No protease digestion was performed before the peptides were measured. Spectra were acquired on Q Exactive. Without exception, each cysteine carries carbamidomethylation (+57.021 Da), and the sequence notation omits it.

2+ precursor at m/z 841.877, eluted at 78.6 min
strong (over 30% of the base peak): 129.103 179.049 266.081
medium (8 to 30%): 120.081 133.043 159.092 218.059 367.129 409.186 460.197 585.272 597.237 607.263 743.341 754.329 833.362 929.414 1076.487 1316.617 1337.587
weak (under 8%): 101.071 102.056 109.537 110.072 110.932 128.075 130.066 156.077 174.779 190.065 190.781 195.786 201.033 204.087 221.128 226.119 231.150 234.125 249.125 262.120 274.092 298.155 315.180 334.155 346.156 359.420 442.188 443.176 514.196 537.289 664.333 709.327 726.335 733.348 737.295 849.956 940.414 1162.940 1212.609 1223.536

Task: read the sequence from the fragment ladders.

Precursor m/z = 841.877, charge = 2+, neutral mass = 1681.739 Da.

y ions read from the C-terminal end; the starting point is water plus a proton (19.018):
y1 179.049: +160.031 = C(+57.02)
y2 266.081: +87.032 = S
y3 367.129: +101.048 = T
y4 514.196: +147.067 = F
y6 743.341: +229.145 = possibly K + T (order not shown)
y7 929.414: +186.073 = W
y8 1076.487: +147.073 = F
y9 1223.536: +147.049 = F
y10 1337.587: +114.051 = N
Last y -> MH+ (whole peptide): 345.16 = a gap of unknown composition

b ions, from the N-terminus, starting at a proton (1.007):
b2 218.059: +217.052 = possibly C(+57.02) + G (order not shown)
b3 346.156: +128.097 = K
b4 460.197: +114.041 = N
b5 607.263: +147.066 = F
b6 754.329: +147.066 = F
b7 940.414: +186.085 = W
b 1316.617: +376.203 = a gap of unknown composition
From the last b ion to the whole peptide (MH+, less water): 348.12 = a gap of unknown composition

From these steps alone: (217.052 Da)KNFFW(229.145 Da)FTSC.

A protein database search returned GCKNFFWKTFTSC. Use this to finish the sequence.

217.052: GC(cam), 217.052 by calculation
229.145: KT, 229.143 by calculation
Peptide mass: 1681.738 Da (calculated).

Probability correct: 0.99
Matched peaks: 179.049 y1; 266.081 y2; 743.341 y6; 460.197 b4; 367.129 y3; 929.414 y7; 607.263 b5; 159.092 imm(W); 218.059 b2; 585.272 b9++; 120.081 imm(F); 754.329 b6; 409.186 internal NFF; 1076.487 y8; 1337.587 y10; 133.043 imm(C(cam)); 833.362 precursor-NH3++; 597.237 y5-H2O; 1316.617 b10; 940.414 b7; 709.327 b11++; 733.348 y11++; 442.188 b4-H2O; 1223.536 y9; 315.180 internal WK; 190.065 a2; 334.155 internal FW; 221.128 internal TF-CO; 262.120 internal NF; 737.295 b6-NH3; 443.176 b4-NH3; 726.335 a6; 514.196 y4; 346.156 b3; 234.125 internal NF-CO; 249.125 internal TF